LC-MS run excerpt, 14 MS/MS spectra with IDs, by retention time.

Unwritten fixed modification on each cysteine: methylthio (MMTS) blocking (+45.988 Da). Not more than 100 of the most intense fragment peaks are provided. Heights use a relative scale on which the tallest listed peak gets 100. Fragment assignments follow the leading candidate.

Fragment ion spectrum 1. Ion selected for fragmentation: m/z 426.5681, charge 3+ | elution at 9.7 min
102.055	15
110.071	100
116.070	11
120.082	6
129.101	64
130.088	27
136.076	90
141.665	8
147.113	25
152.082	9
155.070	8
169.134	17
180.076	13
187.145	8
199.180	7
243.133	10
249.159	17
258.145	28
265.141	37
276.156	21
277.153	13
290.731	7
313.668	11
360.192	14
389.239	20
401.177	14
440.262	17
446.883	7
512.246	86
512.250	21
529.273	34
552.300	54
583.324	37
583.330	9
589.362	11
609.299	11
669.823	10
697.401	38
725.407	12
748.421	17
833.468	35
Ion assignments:
147.113: y1 +K
276.156: y2 +E
389.239: y3 +L
552.300: y4 +Y
748.421: y6 +PV
529.273: b4
265.141: b4^2
313.668: b5^2 +P
725.407: b6 +V
129.101: y1-18
130.088: y1-17
258.145: y2-18
512.246: b4-17
609.299: b5-17
697.401: a6
243.133: internal LE
249.159: internal YL-28
277.153: internal YL
360.192: internal PVY
401.177: internal RED
102.055: Imm-E
136.076: Imm-Y
Leading candidate: KREDPVYLEK with an M+1 precursor
Reliability: high
Alternatives: n/a
PTMs: none
Molecular formula: C57H93N15O18
Calculated mass: 1275.6823 Da

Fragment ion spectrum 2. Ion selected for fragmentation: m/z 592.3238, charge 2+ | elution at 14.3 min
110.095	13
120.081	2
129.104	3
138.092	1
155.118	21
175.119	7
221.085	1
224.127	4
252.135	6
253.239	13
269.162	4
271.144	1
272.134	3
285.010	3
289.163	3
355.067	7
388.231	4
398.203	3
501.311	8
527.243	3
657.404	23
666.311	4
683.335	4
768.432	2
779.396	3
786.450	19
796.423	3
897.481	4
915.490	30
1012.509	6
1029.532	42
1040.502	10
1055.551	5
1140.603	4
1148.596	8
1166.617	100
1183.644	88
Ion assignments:
175.119: y1 +R
289.163: y2 +N
388.231: y3 +V
501.311: y4 +I
657.404: y6 +GV
786.450: y7 +E
915.490: y8 +E
1029.532: y9 +N
155.118: b1 +[+26.0157]-K
269.162: b2 +N
398.203: b3 +E
527.243: b4 +E
683.335: b6 +GV
796.423: b7 +I
272.134: y2-17
768.432: y7-18
897.481: y8-18
1012.509: y9-17
252.135: b2-17
666.311: b6-17
779.396: b7-17
1183.644: prec
Leading candidate: [+26.0157]-KNEEGVIVNR
Reliability: fairly high
Alternatives: n/a
PTMs: an acetaldehyde adduct on the N-terminus
Calculated mass: 1182.6357 Da
Precursor mass error: -2.2 ppm

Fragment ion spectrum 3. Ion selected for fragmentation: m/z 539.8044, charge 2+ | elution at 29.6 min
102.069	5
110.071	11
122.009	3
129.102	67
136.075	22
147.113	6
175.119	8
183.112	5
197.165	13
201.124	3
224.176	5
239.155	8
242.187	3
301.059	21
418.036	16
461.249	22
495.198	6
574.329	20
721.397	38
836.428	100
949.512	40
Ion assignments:
175.119: y1 +R
461.249: y5
574.329: y6 +I
721.397: y7 +F
836.428: y8 +D
949.512: y9 +I
242.187: b2 +KI
224.176: b2-18
Leading candidate: KIDFITAGGR with an M+1 precursor
Reliability: fairly high
Alternatives: n/a
PTMs: none
Molecular formula: C48H80N14O14
Calculated mass: 1076.5978 Da

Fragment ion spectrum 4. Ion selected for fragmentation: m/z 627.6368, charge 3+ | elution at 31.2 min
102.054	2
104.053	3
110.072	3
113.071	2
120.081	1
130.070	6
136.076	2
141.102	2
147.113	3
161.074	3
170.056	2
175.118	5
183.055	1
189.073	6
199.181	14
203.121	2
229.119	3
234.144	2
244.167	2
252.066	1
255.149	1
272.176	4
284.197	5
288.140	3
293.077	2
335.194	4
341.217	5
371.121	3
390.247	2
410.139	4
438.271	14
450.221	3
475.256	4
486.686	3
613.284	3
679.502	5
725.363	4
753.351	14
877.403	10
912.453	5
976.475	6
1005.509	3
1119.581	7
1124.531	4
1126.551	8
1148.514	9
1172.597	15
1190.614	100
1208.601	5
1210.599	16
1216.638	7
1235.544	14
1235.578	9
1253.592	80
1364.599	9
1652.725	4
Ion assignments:
175.118: y1 +R
390.247: y3 +SK
877.403: y7
976.475: y8 +V
1148.514: y10 +GD
1235.544: y11 +S
1364.599: y12 +E
284.197: b3 +ILG
199.181: a2
102.054: Imm-E
104.053: Imm-M
Leading candidate: ILGMVESGDVNEDESKR with an M+3 precursor
Reliability: high
Alternatives: n/a
PTMs: none
Molecular formula: C76H128N22O31S
Calculated mass: 1876.8837 Da

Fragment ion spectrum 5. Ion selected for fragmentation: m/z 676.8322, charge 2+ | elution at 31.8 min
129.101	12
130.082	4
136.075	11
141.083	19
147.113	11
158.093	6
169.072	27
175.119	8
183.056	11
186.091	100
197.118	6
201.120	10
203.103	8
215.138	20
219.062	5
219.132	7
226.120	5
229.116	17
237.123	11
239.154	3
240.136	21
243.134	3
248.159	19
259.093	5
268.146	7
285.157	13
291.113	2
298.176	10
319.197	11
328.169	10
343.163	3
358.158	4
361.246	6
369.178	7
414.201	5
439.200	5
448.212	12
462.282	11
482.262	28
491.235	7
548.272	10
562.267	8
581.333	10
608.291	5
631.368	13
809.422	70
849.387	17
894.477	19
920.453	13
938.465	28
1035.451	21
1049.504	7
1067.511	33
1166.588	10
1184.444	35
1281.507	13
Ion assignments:
147.113: y1 +K
248.159: y2 +T
319.197: y3 +A
482.262: y4 +Y
581.333: y5 +V
809.422: y7 +PM
938.465: y8 +E
1067.511: y9 +E
1166.588: y10 +V
186.091: b2 +AN
285.157: b3 +V
414.201: b4 +E
129.101: y1-18
920.453: y8-18
1049.504: y9-18
158.093: a2
259.093: internal EE
328.169: internal PMV
343.163: internal NVE
491.235: internal PMVY
562.267: internal PMVYA
136.075: Imm-Y
Leading candidate: ANVEEPMVYATK with an M+1 precursor
Reliability: high
Alternatives: n/a
PTMs: none
Molecular formula: C59H94N14O20S
Calculated mass: 1350.6490 Da

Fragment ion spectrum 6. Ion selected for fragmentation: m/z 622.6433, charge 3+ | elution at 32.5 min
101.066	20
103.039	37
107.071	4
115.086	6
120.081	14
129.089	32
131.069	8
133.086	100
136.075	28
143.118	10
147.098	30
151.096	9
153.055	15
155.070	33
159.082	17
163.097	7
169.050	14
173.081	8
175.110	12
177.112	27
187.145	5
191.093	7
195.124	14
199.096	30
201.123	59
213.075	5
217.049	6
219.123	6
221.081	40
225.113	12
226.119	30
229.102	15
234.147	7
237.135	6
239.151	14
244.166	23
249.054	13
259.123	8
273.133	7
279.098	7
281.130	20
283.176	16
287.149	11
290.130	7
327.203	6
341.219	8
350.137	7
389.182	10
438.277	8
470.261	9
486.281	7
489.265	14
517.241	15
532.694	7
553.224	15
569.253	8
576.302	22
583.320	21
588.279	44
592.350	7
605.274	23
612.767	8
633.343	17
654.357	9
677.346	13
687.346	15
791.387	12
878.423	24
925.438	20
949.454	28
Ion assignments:
244.166: y2 +PK
489.265: y5 +GST
576.302: y6 +S
677.346: y7 +T
791.387: y8 +N
878.423: y9 +S
949.454: y10 +A
327.203: y3-18
201.123: a2
136.075: Imm-Y
Leading candidate: DLPQYQAVASNTSGSTPK with an M+2 precursor
Reliability: fairly high
Alternatives: n/a
PTMs: none
Molecular formula: C79H126N22O30
Calculated mass: 1862.9010 Da

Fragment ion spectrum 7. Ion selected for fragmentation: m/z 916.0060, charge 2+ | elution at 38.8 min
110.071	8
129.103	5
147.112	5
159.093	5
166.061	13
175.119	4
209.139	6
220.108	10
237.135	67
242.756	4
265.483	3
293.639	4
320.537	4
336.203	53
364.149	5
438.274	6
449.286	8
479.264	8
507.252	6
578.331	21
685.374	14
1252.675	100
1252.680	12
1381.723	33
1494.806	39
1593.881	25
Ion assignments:
175.119: y1 +R
685.374: y5
1252.680: y10
1381.723: y11 +E
1494.806: y12 +I
1593.881: y13 +V
237.135: b2 +VH
336.203: b3 +V
449.286: b4 +I
578.331: b5 +E
209.139: a2
479.264: internal HVIE
110.071: Imm-H
159.093: Imm-W
Leading candidate: VHVIEPENVKPNLWR with an M+1 precursor
Reliability: fairly high
Alternatives: n/a
PTMs: none
Molecular formula: C84H132N24O22
Calculated mass: 1828.9948 Da
Protein match: AT5g04600/T32M21_200 (T32M21_200, Q9LZ65)

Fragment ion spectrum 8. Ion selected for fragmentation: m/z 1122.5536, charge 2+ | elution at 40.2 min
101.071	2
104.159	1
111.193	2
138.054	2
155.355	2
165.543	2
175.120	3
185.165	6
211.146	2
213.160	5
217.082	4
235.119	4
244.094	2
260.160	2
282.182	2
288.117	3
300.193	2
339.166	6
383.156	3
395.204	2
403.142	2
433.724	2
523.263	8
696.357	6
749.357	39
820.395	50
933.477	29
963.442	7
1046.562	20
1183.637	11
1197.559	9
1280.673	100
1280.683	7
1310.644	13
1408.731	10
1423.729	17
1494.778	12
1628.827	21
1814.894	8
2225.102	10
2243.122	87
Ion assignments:
175.120: y1 +R
395.204: y3 +GY
523.263: y4 +Q
749.357: y6 +PE
820.395: y7 +A
933.477: y8 +I
1046.562: y9 +L
1183.637: y10 +H
1280.673: y11 +P
1408.731: y12 +Q
1628.827: y14 +GY
1814.894: y16 +AD
213.160: b2 +IV
300.193: b3 +S
963.442: b9
1197.559: b11 +PH
1310.644: b12 +L
1423.729: b13 +I
1494.778: b14 +A
696.357: y12-17^2
282.182: b3-18
185.165: a2
2243.122: prec
217.082: internal SE
235.119: internal PH
244.094: internal ADG
288.117: internal SEA
101.071: Imm-Q
Leading candidate: IVSEADGYQPHLIAPEQGYR with an M+1 precursor
Reliability: high
Alternatives: n/a
PTMs: none
Molecular formula: C100H151N27O32
Calculated mass: 2242.1018 Da

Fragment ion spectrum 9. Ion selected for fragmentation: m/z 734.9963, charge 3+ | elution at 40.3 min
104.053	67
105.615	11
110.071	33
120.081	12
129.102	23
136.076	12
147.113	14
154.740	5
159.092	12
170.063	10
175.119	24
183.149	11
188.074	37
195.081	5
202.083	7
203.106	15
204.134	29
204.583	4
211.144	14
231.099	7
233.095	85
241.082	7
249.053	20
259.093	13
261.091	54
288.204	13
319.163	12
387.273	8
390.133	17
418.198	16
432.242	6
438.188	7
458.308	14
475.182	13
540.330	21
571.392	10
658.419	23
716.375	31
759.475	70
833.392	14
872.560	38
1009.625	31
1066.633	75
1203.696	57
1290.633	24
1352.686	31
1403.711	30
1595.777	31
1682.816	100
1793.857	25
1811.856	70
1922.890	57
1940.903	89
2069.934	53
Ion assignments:
175.119: y1 +R
288.204: y2 +L
387.273: y3 +V
458.308: y4 +A
571.392: y5 +L
658.419: y6 +S
759.475: y7 +T
872.560: y8 +I
1009.625: y9 +H
1066.633: y10 +G
1203.696: y11 +H
1352.686: y12 +C
1595.777: y14 +NE
1682.816: y15 +S
1811.856: y16 +E
1940.903: y17 +E
2069.934: y18 +E
261.091: b2 +ME
390.133: b3 +E
833.392: y15-17^2
1793.857: y16-18
1922.890: y17-18
233.095: a2
202.083: internal SN
231.099: internal EE-28
241.082: internal EE-18
259.093: internal EE
104.053: Imm-M
110.071: Imm-H
Leading candidate: MEEESNECHGHITSLAVLR with an M+2 precursor
Reliability: fairly high
Alternatives: MEEESN[+0.9840]ECHGHITSLAVLR with an M+1 precursor [very low]
The 1 Da shift has two readings: isotope or deamidation.
PTMs: only the fixed ones
Molecular formula: C89H145N27O32S3
Calculated mass: 2199.9711 Da

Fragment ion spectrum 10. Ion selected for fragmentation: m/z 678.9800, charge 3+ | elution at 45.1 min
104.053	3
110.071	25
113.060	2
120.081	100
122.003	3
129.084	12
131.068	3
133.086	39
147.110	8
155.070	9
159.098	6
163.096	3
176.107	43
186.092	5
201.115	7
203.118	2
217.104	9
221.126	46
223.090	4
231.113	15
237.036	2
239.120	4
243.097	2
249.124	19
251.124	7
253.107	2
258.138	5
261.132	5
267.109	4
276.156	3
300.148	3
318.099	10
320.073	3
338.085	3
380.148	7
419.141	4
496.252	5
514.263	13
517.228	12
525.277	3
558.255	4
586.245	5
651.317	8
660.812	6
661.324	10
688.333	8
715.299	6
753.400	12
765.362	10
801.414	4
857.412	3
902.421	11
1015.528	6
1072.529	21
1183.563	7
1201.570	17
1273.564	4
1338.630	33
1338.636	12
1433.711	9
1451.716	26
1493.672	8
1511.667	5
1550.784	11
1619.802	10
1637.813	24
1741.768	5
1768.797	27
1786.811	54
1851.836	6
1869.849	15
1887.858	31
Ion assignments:
276.156: y2 +EK
514.263: y4 +HT
651.317: y5 +H
765.362: y6 +N
902.421: y7 +H
1072.529: y9 +GL
1201.570: y10 +E
1338.630: y11 +H
1451.716: y12 +L
1550.784: y13 +V
1637.813: y14 +S
1786.811: y15 +C
1887.858: y16 +T
249.124: b2 +FT
496.252: y4-18
1183.563: y10-18
660.812: y11-18^2
1433.711: y12-18
1619.802: y14-18
1768.797: y15-18
1869.849: y16-18
231.113: b2-18
558.255: b10-18^2
1741.768: b15-18
221.126: a2
237.036: internal CS
267.109: internal HE
320.073: internal TCS-18
338.085: internal TCS
110.071: Imm-H
120.081: Imm-F
Leading candidate: FTCSVLHEGLHNHHTEK
Reliability: high
Alternatives: n/a
PTMs: only the fixed ones
Molecular formula: C87H131N27O26S2
Calculated mass: 2033.9200 Da
Precursor mass error: -0.9 ppm

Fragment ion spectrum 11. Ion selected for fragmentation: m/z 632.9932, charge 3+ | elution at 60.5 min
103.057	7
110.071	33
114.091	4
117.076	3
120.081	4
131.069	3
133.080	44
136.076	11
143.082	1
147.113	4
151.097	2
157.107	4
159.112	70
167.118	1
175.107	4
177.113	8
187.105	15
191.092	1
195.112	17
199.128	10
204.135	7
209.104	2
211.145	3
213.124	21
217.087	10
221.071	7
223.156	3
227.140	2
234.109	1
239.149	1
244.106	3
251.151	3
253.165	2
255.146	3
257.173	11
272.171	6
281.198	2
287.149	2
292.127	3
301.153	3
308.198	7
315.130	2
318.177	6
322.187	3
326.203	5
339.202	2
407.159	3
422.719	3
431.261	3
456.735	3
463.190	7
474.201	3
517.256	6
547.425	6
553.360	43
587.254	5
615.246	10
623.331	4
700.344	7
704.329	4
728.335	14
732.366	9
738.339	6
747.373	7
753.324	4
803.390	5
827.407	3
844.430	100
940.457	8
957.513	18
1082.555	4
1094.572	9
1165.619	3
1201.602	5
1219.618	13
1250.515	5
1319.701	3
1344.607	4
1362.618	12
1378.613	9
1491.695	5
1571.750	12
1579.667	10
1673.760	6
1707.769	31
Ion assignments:
272.171: y2 +PR
747.373: y6
844.430: y7 +P
422.719: y7^2
957.513: y8 +I
1094.572: y9 +H
1165.619: y10 +A
1571.750: y13 +YQD
213.124: b2 +[+26.0157]-VS
326.203: b3 +L
732.366: b6 +YQD
803.390: b7 +A
940.457: b8 +H
157.107: y1-18
255.146: y2-17
827.407: y7-17
195.112: b2-18
308.198: b3-18
1362.618: b12-17
315.130: internal QDA
322.187: internal AHI
110.071: Imm-H
120.081: Imm-F
136.076: Imm-Y
Leading candidate: [+26.0157]-VSLYQDAHIPDNFVPR
Reliability: fairly high
Alternatives: n/a
PTMs: an acetaldehyde adduct on the N-terminus
Calculated mass: 1895.9530 Da
Precursor mass error: +2.5 ppm

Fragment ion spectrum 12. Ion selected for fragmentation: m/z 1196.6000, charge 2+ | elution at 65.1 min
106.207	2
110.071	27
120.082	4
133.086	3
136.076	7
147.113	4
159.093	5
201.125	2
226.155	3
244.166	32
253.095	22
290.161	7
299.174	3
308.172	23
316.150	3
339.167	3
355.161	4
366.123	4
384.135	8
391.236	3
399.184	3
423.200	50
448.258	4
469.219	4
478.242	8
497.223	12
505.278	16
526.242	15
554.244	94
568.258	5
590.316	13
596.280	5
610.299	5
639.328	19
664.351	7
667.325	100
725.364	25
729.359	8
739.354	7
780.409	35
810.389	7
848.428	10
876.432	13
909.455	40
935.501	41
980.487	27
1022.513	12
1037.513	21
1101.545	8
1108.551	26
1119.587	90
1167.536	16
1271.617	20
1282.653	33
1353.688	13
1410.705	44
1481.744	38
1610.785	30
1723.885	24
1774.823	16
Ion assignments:
147.113: y1 +K
244.166: y2 +P
391.236: y3 +F
448.258: y4 +G
505.278: y5 +G
725.364: y7 +GY
935.501: y9 +PL
1119.587: y11 +PS
1282.653: y12 +Y
1353.688: y13 +A
1410.705: y14 +G
1481.744: y15 +A
1610.785: y16 +E
1723.885: y17 +I
308.172: b3 +AVH
423.200: b4 +D
554.244: b5 +M
667.325: b6 +I
780.409: b7 +I
909.455: b8 +E
980.487: b9 +A
1037.513: b10 +G
1108.551: b11 +A
1271.617: b12 +Y
226.155: y2-18
1101.545: y21-18^2
290.161: b3-18
526.242: a5
639.328: a6
253.095: internal HD
384.135: internal HDM
110.071: Imm-H
120.082: Imm-F
136.076: Imm-Y
Leading candidate: AVHDMIIEAGAYPSPLGYGGFPK with an M+2 precursor
Reliability: high
Alternatives: n/a
PTMs: none
Molecular formula: C111H164N26O31S
Calculated mass: 2389.1777 Da

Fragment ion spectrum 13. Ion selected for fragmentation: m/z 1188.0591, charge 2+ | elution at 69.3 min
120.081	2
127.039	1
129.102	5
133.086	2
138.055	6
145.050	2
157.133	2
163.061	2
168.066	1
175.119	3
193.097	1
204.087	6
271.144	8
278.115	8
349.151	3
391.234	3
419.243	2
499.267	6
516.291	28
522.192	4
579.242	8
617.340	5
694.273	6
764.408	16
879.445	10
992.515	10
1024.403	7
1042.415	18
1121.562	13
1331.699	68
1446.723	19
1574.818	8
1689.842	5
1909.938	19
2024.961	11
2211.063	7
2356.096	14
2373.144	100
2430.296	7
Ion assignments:
175.119: y1 +R
419.243: y3 +PF
516.291: y4 +P
617.340: y5 +T
764.408: y6 +F
879.445: y7 +D
992.515: y8 +I
1121.562: y9 +E
1331.699: y11 +PI
1446.723: y12 +D
1574.818: y13 +K
1689.842: y14 +D
1909.938: y16 +GY
2024.961: y17 +N[+0.9840]
278.115: b2 +YN
349.151: b3 +A
1042.415: b9
499.267: y4-17
1024.403: b9-18
120.081: Imm-F
Leading candidate: YNAN[+0.9840]GYDKDPIEIDFTPPFR with an M+2 precursor
Reliability: fairly high
Alternatives: n/a
PTMs: deamidation on N4
Molecular formula: C109H153N25O35
Calculated mass: 2372.0961 Da

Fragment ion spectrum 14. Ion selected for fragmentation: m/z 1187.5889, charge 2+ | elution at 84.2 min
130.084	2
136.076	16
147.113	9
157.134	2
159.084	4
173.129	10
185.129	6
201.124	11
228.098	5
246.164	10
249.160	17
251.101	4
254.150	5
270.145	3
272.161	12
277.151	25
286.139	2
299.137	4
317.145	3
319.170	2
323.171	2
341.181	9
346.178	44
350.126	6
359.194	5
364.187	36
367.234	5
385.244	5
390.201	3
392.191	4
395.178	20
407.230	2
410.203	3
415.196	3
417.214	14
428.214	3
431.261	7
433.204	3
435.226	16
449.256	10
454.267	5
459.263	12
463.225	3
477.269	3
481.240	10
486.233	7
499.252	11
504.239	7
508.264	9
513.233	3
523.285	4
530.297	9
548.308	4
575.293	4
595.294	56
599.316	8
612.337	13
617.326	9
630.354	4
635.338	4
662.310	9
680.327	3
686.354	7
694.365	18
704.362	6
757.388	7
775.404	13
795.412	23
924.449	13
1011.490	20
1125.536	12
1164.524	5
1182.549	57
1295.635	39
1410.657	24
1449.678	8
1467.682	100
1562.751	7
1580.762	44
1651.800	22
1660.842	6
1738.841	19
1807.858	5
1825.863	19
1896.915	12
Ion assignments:
147.113: y1 +K
395.178: y3 +CV
508.264: y4 +L
595.294: y5 +S
694.365: y6 +V
795.412: y7 +T
924.449: y8 +E
1011.490: y9 +S
1125.536: y10 +N
1182.549: y11 +G
1295.635: y12 +L
1410.657: y13 +D
1467.682: y14 +G
1580.762: y15 +L
1651.800: y16 +A
1738.841: y17 +S
1825.863: y18 +S
1896.915: y19 +A
277.151: b2 +LY
364.187: b3 +S
477.269: b4 +I
548.308: b5 +A
635.338: b6 +S
130.084: y1-17
1164.524: y11-18
1449.678: y14-18
1562.751: y15-18
1807.858: y18-18
346.178: b3-18
459.263: b4-18
530.297: b5-18
617.326: b6-18
704.362: b7-18
775.404: b8-18
249.160: a2
157.134: internal IA-28
173.129: internal SI-28
185.129: internal IA
201.124: internal SI
251.101: internal YS
254.150: internal SIA-18
272.161: internal SIA
286.139: internal LGD
317.145: internal ASSA
359.194: internal SIAS
435.226: internal YSIA
136.076: Imm-Y
Leading candidate: LYSIASSALGDLGNSETVSLCVK with an M+1 precursor
Reliability: high
Alternatives: n/a
PTMs: only the fixed ones
Molecular formula: C101H169N25O36S2
Calculated mass: 2372.1603 Da

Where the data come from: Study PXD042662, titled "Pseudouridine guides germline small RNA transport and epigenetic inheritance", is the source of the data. Taxonomy: Arabidopsis thaliana. The study asks whether pseudouridine marks inherited germline small RNAs in Arabidopsis and mouse. This proteomics part immunoprecipitates GFP-tagged NHP2, a cofactor of the pseudouridine synthase DKC1, from Arabidopsis plants and compares it with control immunoprecipitations from wild-type Col-0 plants to find interacting proteins such as Argonautes. Recorded for this sample: extract: anti-GFP immunoprecipitation. Digestion: trypsin. MS used: Orbitrap Exploris 480.